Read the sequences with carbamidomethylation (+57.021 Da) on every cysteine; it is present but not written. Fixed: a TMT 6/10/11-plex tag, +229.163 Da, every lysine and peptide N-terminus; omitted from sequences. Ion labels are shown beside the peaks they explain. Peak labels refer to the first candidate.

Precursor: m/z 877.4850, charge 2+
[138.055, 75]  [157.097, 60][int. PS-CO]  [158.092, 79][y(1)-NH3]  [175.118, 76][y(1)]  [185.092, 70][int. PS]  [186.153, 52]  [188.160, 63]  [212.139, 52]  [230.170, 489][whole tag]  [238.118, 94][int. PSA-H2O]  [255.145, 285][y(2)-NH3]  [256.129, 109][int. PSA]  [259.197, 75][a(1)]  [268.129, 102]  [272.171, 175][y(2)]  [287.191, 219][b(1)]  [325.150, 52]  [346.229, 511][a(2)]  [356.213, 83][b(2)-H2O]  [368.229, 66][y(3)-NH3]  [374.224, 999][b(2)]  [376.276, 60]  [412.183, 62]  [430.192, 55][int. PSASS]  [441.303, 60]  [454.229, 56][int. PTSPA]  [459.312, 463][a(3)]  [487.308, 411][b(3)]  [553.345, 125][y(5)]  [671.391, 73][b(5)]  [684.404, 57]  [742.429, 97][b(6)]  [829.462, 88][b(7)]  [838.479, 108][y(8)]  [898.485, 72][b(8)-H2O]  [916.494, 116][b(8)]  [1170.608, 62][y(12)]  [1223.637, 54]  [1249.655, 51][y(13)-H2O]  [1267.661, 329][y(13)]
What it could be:
* GSIPSASSPTSPALPR (firm, 99%)
Share of listed intensity explained: 89%; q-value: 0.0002; Source protein: SH3 and multiple ankyrin repeat domains protein 1 (Shank1, Q9WV48); Protein positions: 1131-1146

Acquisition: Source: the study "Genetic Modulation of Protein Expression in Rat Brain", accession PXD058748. This one is from Rattus norvegicus. Conditions of this sample: material: whole brain. Proteolytic enzyme: trypsin. The instrument was Orbitrap Fusion, and the fragmentation method was HCD.